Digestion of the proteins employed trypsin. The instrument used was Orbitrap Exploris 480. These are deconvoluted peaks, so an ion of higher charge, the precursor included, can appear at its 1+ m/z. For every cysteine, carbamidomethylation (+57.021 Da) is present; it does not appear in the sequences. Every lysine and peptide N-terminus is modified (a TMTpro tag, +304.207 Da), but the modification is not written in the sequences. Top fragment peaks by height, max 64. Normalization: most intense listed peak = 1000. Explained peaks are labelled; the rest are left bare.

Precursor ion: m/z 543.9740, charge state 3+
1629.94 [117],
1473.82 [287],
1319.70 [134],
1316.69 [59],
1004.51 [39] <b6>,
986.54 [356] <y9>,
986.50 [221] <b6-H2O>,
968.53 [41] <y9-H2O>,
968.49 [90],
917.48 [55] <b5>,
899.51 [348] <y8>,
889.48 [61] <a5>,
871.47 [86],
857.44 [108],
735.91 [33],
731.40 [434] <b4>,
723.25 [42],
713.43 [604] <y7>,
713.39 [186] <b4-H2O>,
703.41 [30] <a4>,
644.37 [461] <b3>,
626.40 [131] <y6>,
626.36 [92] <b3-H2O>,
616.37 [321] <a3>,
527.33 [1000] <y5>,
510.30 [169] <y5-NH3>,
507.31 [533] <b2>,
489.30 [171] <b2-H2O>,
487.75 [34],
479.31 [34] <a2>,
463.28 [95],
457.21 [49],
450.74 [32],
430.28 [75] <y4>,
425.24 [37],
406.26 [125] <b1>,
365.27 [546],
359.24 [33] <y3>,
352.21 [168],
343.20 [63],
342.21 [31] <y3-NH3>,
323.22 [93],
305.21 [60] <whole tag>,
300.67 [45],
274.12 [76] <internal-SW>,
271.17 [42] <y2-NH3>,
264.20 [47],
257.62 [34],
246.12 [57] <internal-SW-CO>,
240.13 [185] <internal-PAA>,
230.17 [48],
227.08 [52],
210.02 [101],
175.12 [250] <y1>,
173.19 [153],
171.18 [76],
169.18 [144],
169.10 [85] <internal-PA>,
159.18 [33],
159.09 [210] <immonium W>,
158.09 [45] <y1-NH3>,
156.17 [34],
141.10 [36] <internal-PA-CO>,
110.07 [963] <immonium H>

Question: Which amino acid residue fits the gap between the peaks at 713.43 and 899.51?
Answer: Peak-to-peak difference 186.08; matches tryptophan (W), residue mass 186.08.

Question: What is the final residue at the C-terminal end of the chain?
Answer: Arginine, symbol R.

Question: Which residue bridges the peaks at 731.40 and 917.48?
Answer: For a gap of 186.08, the match is tryptophan (W), with residue mass 186.08.

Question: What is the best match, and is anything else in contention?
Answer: TTHSWSVPAALR - 99%

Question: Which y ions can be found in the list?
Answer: y1, y3, y4, y5, y6, y7, y8 and y9.

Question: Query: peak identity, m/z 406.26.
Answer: Ion b1 is the peak at m/z 406.26: the first residue (T), charge 1+.

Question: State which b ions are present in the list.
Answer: b1, b2, b3, b4, b5 and b6.